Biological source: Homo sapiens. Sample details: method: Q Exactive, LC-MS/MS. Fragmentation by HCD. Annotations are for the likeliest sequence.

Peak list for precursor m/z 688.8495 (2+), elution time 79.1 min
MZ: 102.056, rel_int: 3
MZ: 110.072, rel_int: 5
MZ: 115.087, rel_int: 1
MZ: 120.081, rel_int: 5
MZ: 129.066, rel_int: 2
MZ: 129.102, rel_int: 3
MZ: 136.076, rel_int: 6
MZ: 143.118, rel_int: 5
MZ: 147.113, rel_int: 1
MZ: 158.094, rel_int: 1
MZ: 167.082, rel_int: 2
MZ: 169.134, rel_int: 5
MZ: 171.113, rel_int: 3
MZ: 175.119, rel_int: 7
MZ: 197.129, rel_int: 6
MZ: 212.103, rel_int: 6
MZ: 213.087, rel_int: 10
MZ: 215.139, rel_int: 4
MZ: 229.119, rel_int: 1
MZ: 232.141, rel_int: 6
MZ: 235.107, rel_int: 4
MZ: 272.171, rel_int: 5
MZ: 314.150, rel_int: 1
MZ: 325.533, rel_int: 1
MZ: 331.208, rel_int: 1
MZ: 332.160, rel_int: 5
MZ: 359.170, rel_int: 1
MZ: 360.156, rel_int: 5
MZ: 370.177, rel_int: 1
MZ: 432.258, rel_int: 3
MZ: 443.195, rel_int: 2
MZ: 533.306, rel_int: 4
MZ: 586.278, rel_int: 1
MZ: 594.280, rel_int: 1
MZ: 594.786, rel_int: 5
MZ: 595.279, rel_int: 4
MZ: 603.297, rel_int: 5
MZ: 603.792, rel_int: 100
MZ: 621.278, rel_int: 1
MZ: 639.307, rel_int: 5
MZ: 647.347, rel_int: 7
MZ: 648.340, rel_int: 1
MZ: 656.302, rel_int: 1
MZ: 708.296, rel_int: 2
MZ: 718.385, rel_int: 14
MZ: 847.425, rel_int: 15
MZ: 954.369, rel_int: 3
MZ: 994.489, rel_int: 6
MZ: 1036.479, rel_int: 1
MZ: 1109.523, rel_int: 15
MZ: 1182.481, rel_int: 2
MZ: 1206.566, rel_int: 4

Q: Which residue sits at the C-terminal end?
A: Arginine, i.e. R.

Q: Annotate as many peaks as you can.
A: y1+ = 175.119, y2+ = 232.141, y3+ = 331.208, y4+ = 432.258, y5+ = 533.306, y6+ = 647.347, y7+ = 718.385, y8+ = 847.425, y9+ = 994.489, y10+ = 1109.523, y11+ = 1206.566, y11++ = 603.792, y12++ = 639.307, b2+ = 171.113, y1-NH3+ = 158.094, y11-H2O++ = 594.786, y11-NH3++ = 595.279, a2+ = 143.118, internal PN[Deamidated] = 213.087, internal PN[Deamidated]F = 360.156, imm. E = 102.056, imm. F = 120.081

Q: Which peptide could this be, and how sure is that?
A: {"VAPN[Deamidated]FEANTTVGR": "almost certain"}

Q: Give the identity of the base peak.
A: The identity of the m/z 603.792 peak is y11++: the last 11 residues (PNFEANTTVGR), charge 2+.

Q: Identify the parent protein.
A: Peroxiredoxin-6 (PRDX6, P30041), residues 10 to 22.

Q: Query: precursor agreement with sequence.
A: The error is +8.2 ppm, given a calculated m/z of 688.8439.

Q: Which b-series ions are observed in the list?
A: b2.